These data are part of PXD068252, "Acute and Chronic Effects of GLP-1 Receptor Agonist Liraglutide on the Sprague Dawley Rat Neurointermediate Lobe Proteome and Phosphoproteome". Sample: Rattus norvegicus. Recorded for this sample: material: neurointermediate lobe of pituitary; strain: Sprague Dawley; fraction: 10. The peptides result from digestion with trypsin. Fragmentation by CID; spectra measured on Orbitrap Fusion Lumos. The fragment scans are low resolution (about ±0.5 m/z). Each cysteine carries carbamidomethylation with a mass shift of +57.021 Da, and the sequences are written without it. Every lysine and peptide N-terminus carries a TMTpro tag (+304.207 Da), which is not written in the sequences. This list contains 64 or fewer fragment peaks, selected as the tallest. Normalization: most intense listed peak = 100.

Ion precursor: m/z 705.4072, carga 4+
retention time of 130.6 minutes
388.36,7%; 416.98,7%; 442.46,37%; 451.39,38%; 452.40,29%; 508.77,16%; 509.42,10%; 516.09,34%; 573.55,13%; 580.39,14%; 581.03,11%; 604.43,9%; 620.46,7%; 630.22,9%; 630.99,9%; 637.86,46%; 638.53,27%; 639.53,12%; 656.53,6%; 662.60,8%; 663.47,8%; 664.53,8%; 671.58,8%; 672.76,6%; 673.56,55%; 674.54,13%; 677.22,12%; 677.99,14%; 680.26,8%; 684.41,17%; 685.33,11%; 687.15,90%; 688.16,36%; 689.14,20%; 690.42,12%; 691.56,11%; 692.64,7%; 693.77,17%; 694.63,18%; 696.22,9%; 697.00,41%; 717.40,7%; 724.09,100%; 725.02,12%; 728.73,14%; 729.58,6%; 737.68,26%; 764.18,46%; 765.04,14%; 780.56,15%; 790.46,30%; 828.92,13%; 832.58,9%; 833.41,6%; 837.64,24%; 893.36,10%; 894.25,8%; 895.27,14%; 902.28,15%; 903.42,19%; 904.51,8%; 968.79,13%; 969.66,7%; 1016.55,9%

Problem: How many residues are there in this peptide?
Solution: Residues: 17.

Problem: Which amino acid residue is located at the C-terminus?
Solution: Lysine, K.

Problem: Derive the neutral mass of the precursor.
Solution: 2817.600 Da, where the mass equals 4 times (m/z − 1.00728).

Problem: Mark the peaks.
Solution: 451.39 y1 +K; 442.46 y2++ +K; 516.09 y3++ +F; 637.86 y5++ +DE; 673.56 y6++ +A; 724.09 y7++ +T; 780.56 y8++ +L; 837.64 y9++ +N; 902.28 y10++ +E; 604.43 b3 +DAI; 717.40 b4 +L; 832.58 b5 +D; 416.98 b5++; 903.42 b6 +A; 1016.55 b7 +L; 573.55 b8++ +E; 687.15 b10++ +NL; 737.68 b11++ +T; 895.27 b14++ +ADE; 968.79 b15++ +F; 764.18 b12-H2O++; 833.41 b5 isotope; 904.51 b6 isotope

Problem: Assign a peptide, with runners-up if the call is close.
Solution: DAILDALENLTADEFKK (99%)